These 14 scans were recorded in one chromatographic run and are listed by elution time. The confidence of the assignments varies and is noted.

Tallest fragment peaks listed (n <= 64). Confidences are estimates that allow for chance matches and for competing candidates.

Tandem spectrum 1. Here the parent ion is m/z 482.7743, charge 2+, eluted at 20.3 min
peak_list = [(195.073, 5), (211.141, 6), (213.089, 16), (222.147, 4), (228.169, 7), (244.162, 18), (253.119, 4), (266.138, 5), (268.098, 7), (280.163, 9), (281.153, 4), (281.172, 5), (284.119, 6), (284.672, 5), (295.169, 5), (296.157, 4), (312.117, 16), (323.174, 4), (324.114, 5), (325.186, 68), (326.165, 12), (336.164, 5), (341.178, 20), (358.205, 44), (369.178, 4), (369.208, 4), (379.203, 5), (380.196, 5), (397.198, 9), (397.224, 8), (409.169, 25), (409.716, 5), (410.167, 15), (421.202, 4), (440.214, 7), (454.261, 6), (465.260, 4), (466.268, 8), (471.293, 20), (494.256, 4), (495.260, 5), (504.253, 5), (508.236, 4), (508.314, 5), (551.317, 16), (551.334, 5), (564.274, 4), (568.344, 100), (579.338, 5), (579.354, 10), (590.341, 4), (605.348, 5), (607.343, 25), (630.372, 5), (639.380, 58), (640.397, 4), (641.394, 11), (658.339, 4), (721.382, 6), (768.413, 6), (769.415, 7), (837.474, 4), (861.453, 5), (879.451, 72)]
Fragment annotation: none made
What it could be: no confident match

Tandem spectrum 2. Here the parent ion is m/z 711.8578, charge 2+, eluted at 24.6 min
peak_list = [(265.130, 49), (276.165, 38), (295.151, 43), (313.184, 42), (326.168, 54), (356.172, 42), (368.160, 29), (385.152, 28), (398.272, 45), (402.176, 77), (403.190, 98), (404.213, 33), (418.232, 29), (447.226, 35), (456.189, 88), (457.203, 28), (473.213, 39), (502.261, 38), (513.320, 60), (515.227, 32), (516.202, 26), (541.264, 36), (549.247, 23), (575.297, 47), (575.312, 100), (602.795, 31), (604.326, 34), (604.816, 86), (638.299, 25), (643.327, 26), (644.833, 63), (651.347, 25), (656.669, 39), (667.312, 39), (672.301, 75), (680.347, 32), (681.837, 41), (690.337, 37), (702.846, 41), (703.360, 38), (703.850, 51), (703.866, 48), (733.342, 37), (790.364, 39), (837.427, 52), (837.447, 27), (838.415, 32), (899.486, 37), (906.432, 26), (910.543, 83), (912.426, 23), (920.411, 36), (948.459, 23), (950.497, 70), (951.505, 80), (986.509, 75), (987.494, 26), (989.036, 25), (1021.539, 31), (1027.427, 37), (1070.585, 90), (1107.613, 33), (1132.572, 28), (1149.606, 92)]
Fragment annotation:
internal IQA 313.184
b3-NH3 385.152
b3 402.176
b4-NH3 456.189
b4 473.213
y9-H2O++ 502.261
y10++ 575.297
b6 643.327
y5 651.347
p-H2O++ 702.846
p-NH3++ 703.360
p-NH3++ isotope 703.866
y7 837.427
y8 950.497
y8 isotope 951.505
y9 1021.539
y10-NH3 1132.572
y10 1149.606
What it could be:
1. C[Carbamidomethyl]IQALGEEHPIR (99%)

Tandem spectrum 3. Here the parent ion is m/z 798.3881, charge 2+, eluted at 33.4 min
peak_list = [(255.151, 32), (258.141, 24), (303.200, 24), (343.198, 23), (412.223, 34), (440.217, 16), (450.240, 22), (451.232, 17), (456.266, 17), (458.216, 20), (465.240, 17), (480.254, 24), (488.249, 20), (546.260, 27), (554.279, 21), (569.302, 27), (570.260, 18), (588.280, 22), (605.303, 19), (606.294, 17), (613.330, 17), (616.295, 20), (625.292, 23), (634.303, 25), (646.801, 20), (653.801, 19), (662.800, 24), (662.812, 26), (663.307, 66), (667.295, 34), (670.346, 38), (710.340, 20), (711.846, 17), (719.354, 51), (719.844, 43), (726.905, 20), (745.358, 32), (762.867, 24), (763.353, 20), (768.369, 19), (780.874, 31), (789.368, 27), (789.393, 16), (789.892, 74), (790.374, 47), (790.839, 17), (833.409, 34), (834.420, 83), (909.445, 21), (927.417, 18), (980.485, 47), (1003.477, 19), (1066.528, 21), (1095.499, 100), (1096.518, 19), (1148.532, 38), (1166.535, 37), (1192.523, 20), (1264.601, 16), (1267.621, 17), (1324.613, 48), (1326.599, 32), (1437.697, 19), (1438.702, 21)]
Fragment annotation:
y3 303.200
internal LGTA 343.198
b5-H2O 412.223
y5 569.302
b7 616.295
y11-H2O++ 625.292
y11++ 634.303
y12-H2O++ 653.801
y12++ 662.812
y6 670.346
y13-H2O++ 710.340
y13++ 719.354
b8-H2O 745.358
y14++ 762.867
b8 763.353
p-H2O++ 789.393
y7 833.409
y8 980.485
y9 1095.499
y10-H2O 1148.532
y10 1166.535
y12 1324.613
y13 1437.697
y13 isotope 1438.702
What it could be:
1. ASLGTADFYTEHGVK (99%)

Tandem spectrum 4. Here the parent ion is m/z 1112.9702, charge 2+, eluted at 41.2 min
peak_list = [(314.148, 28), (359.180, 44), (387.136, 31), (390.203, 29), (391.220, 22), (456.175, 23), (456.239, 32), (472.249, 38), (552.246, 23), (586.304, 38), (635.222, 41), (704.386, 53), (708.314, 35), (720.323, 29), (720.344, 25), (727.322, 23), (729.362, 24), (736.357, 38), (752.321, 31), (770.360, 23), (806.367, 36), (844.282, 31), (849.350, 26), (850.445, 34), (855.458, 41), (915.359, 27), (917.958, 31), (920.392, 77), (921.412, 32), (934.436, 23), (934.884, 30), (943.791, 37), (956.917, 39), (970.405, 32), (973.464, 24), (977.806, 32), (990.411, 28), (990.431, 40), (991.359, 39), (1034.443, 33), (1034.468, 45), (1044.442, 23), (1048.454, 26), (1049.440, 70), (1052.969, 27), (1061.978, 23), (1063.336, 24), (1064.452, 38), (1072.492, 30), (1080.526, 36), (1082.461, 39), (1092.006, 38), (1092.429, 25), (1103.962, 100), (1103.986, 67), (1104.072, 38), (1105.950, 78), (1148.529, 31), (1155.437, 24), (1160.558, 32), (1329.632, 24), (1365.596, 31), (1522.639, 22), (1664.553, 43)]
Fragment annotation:
b3 359.180
y4 390.203
b5 586.304
y9 920.392
y18++ 990.431
y10 1049.440
p-H2O++ 1103.962
y11 1148.529
What it could be:
1. MNLLNDC[Carbamidomethyl]SEVEDESAQTGGR (80%)

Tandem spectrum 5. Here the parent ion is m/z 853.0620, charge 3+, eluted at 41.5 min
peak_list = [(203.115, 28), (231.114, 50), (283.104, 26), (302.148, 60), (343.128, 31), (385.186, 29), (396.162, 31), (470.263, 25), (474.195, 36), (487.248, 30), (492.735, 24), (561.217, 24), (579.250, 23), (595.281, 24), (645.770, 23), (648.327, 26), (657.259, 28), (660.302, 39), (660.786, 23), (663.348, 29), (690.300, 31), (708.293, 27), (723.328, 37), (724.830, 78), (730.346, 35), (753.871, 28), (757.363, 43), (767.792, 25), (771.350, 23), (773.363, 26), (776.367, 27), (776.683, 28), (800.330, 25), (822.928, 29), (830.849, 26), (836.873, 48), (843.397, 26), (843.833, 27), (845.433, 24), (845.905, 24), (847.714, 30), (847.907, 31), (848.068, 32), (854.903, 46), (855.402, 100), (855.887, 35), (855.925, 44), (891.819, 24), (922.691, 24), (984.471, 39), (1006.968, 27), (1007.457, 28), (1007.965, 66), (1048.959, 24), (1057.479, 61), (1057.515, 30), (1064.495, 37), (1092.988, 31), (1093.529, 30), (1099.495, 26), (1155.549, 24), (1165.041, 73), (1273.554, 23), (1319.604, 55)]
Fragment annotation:
b2 231.114
b3 302.148
y9++ 492.735
b8 773.363
y9 984.471
y19++ 1006.968
y20-NH3++ 1048.959
y20++ 1057.479
y21++ 1092.988
What it could be:
1. MVAAATNNLC[Carbamidomethyl]EAANAAVQ[Deamidated]GHASQEK (50%)
2. MVAAATNNLC[Carbamidomethyl]EAANAAVQGHASQ[Deamidated]EK (25%)
The peaks do not settle the modification site.

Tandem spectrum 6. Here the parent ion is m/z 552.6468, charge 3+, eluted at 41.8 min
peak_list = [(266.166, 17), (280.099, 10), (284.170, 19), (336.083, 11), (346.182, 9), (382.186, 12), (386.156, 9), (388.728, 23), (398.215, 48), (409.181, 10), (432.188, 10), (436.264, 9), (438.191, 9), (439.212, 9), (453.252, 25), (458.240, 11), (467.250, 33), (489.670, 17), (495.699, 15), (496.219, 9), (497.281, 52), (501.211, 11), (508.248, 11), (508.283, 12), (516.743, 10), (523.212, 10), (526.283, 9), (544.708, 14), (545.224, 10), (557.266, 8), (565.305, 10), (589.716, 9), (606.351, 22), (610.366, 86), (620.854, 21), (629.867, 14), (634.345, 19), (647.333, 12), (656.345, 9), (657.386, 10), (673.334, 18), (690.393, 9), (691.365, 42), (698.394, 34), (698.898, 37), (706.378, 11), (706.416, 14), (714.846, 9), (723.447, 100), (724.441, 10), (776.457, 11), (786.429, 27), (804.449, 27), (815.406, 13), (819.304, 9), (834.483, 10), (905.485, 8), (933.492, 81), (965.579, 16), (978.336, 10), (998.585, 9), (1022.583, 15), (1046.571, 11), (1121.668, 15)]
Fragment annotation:
y2 284.170
b6++ 346.182
b3 398.215
b8-H2O++ 458.240
b8++ 467.250
y4 497.281
a5 606.351
y5 610.366
b11-H2O++ 620.854
b11++ 629.867
b5 634.345
b6 691.365
y12++ 698.394
y12++ isotope 698.898
y6-NH3 706.416
y6 723.447
a7 776.457
b7-H2O 786.429
b7 804.449
y7-H2O 834.483
b8 933.492
y8 965.579
y9 1022.583
b9 1046.571
y10 1121.668
What it could be:
1. FLHHVGLELLVNHK (99%)

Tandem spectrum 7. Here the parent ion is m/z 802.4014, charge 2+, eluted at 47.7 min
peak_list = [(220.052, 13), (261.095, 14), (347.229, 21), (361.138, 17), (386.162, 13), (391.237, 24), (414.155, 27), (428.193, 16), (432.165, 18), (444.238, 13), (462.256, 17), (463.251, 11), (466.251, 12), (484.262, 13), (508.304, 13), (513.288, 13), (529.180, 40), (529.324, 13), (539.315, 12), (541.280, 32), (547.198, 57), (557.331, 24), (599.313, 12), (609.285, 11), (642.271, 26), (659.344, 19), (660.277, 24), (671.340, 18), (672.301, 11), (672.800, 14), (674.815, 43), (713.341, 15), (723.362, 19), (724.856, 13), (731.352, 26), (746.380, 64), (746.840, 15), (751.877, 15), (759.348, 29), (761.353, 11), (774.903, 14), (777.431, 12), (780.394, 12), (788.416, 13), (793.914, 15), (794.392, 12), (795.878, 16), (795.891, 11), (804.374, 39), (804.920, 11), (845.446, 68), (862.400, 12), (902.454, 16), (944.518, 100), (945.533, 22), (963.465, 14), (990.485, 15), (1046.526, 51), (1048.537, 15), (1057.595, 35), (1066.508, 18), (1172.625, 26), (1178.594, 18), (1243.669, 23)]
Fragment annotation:
y3 347.229
b4 361.138
b5-H2O 414.155
b5 432.165
y4-H2O 444.238
y4 462.256
b6-H2O 529.180
b6 547.198
y5 599.313
b7-H2O 642.271
b7 660.277
y12-NH3++ 671.340
b13++ 672.800
y13++ 723.362
a8 731.352
y6 746.380
y14++ 751.877
b8 759.348
y7 845.446
y8 944.518
y9 1057.595
y10 1172.625
y11 1243.669
What it could be:
1. TGSDADLVVFHN[Deamidated]SLK (98%)

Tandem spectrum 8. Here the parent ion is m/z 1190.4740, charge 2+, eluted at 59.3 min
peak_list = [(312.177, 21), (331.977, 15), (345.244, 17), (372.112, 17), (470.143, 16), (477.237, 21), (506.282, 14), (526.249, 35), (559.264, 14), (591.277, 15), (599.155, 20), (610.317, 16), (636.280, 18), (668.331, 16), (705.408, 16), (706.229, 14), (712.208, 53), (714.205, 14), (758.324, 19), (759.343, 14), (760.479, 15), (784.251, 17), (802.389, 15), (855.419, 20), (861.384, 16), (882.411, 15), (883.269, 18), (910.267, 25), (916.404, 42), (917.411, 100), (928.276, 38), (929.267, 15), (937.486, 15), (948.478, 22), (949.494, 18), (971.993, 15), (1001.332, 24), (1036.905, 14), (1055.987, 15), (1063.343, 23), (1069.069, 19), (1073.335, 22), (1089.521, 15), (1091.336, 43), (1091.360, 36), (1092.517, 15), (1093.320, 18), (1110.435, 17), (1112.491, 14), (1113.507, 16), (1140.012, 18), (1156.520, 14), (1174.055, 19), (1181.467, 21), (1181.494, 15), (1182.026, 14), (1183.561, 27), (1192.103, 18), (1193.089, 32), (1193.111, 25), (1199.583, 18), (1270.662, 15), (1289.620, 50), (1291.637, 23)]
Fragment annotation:
y4 526.249
b5 712.208
b7-H2O 910.267
y8 916.404
b7 928.276
a8 1063.343
b8-H2O 1073.335
b8 1091.336
p-H2O++ 1181.467
y11 1289.620
What it could be:
1. C[Carbamidomethyl]FC[Carbamidomethyl]EDTDYPYLGTTMDTYK (80%)

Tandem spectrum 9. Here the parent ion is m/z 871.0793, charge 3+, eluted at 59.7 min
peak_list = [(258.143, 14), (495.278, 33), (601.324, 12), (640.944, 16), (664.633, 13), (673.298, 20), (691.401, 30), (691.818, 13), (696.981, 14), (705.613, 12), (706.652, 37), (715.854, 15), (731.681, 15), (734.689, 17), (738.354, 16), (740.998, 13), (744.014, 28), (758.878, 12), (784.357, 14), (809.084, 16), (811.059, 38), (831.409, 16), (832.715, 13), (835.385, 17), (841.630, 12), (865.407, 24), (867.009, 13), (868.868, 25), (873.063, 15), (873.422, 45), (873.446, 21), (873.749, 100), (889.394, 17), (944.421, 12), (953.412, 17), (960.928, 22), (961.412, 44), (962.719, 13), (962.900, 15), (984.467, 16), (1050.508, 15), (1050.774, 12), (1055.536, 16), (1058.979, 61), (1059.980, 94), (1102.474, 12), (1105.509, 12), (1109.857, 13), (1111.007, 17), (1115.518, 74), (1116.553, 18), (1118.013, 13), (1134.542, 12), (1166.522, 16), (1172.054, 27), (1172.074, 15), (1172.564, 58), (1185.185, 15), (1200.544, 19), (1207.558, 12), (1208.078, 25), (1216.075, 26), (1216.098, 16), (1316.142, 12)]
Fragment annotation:
internal ASV 258.143
y4 495.278
y6 691.401
p-NH3+++ 865.407
b17++ 868.868
b19++ 960.928
b21++ 1058.979
b22++ 1115.518
y22++ 1134.542
b12-H2O 1166.522
b23++ 1172.074
What it could be:
1. VLMASVGAAC[Carbamidomethyl]HSDHGDQPSPVLLSY (55%)

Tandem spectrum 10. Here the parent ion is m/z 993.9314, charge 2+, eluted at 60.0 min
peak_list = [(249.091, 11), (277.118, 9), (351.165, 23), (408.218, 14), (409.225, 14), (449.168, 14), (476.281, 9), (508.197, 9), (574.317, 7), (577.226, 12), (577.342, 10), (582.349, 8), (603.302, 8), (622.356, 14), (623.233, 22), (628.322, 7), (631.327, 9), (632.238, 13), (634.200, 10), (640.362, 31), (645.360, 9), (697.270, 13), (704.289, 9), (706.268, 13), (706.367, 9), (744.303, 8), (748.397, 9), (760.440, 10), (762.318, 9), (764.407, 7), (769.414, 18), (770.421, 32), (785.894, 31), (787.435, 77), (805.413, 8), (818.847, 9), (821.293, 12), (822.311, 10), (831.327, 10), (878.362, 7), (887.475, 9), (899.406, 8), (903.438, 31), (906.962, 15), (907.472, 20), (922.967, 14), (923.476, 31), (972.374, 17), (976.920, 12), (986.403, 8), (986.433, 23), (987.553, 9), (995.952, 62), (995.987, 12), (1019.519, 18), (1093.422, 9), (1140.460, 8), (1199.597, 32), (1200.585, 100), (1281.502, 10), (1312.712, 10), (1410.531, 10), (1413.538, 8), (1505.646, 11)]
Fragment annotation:
b2 249.091
y2-NH3 277.118
y3 351.165
b4 449.168
b5 577.226
y5 577.342
b6 706.268
y6 706.367
b7 821.293
b10 1093.422
b12 1281.502
b13 1410.531
What it could be:
1. M[Oxidation]TEAQEDGQSTSELIGQF (90%)

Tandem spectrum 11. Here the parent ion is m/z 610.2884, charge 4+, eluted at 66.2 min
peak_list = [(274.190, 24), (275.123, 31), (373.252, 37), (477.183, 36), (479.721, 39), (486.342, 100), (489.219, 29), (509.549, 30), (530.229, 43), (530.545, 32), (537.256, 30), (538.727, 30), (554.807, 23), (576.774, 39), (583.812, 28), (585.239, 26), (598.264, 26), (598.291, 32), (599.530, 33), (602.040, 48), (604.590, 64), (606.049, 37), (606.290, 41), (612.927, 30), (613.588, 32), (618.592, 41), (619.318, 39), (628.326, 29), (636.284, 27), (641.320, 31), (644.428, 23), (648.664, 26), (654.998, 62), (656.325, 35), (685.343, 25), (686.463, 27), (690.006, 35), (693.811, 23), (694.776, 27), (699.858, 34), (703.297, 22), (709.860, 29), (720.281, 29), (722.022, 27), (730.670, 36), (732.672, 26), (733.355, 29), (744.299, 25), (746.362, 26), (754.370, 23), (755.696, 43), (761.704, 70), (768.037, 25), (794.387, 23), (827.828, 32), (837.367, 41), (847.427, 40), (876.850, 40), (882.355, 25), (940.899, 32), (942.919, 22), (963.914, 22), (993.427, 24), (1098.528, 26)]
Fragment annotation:
y2 274.190
b2 275.123
y3 373.252
b4 477.183
y4 486.342
b8++ 489.219
p-NH3++++ 606.049
b16+++ 618.592
y12-NH3++ 641.320
y6 686.463
y19+++ 722.022
b15++ 876.850
What it could be:
1. HHSDLYSHYFGGLAETVLVVR and a calcium ion in place of two protons (+37.947 Da), position not fixed by the fragments (40%)

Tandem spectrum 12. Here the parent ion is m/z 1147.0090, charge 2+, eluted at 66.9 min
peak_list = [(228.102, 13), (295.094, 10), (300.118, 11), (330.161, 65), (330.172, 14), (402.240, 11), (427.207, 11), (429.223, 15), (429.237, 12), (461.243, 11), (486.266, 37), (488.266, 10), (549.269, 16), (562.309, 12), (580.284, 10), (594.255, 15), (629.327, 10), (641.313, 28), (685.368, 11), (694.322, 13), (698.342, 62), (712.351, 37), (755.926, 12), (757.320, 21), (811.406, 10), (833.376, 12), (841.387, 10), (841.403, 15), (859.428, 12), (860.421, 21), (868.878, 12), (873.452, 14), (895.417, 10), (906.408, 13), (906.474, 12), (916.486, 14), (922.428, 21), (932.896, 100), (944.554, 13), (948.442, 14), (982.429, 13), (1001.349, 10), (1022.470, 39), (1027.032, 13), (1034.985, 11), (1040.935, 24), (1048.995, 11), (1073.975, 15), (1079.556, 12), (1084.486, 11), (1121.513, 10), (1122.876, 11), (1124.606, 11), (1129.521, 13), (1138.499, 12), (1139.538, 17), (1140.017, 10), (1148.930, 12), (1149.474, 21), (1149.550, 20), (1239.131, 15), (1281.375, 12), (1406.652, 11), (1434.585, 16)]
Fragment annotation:
internal SPD 300.118
b3 330.161
b4 429.237
y5 486.266
internal PDAFY 594.255
b6 641.313
y7 698.342
b7 712.351
internal PDAFYY 757.320
b8-H2O 841.403
b8 859.428
y16++ 932.896
y9 948.442
y17++ 982.429
b9 1022.470
p-NH3++ 1138.499
y12 1434.585
What it could be:
1. TLDVPDAFYYC[Carbamidomethyl]YSPDPGNAK (90%)

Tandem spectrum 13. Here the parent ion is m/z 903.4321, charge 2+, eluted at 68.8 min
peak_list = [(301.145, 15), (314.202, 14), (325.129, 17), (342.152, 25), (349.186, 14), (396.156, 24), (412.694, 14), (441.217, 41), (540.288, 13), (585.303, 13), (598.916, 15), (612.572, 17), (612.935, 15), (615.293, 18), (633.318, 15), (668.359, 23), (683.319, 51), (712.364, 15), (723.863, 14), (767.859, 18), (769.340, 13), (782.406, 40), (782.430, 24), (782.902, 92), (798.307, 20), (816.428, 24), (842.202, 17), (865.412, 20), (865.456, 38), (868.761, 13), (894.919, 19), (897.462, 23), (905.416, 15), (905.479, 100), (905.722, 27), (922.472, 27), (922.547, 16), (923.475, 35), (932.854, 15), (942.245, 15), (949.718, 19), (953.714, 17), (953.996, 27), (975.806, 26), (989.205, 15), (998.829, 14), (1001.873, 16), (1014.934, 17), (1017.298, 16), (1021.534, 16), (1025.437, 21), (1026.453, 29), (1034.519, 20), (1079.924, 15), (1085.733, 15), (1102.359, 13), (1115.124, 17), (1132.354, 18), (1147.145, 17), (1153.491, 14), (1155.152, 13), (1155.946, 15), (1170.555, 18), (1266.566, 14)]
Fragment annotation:
y2 342.152
y3 441.217
y4 540.288
y5 668.359
b11++ 683.319
b12-H2O++ 723.863
y12-H2O++ 769.340
b6 798.307
p-NH3++ 894.919
b8 1025.437
b10 1266.566
What it could be:
1. HLC[Carbamidomethyl]EEENLLQVVWH (50%)

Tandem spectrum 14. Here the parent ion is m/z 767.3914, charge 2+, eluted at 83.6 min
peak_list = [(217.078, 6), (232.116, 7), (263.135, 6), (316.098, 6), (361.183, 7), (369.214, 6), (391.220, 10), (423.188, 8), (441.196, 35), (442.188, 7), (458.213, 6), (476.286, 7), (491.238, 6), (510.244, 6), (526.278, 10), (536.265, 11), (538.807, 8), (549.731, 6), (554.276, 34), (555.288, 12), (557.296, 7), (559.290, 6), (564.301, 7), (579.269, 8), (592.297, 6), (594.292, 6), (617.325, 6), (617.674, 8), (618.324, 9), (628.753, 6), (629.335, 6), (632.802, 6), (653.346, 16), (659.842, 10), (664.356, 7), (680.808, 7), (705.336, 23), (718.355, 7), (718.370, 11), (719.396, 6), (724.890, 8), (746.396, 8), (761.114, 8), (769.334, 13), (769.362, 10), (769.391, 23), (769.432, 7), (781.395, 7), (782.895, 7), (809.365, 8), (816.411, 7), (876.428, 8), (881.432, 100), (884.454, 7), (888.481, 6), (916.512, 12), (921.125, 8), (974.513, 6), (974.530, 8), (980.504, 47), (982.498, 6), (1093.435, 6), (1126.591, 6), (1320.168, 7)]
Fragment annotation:
b4-H2O 423.188
b4 441.196
b5-H2O 536.265
b5 554.276
y5 617.325
b6 653.346
y6 718.370
b7 816.411
y7 881.432
y8 980.504
What it could be:
1. ELS[Dehydrated]ELVYTDVLDR (20%)
2. E[Dehydrated]LSELVYTDVLDR (10%)
3. ELSE[Dehydrated]LVYTDVLDR (10%)
The peaks do not settle the modification site.

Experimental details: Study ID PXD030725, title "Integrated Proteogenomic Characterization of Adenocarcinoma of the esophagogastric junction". Sampled organism(s): Homo sapiens. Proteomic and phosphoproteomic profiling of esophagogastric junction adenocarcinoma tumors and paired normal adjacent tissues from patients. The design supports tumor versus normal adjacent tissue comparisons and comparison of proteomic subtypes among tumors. The digestion used trypsin. The peptides were measured on autoflex.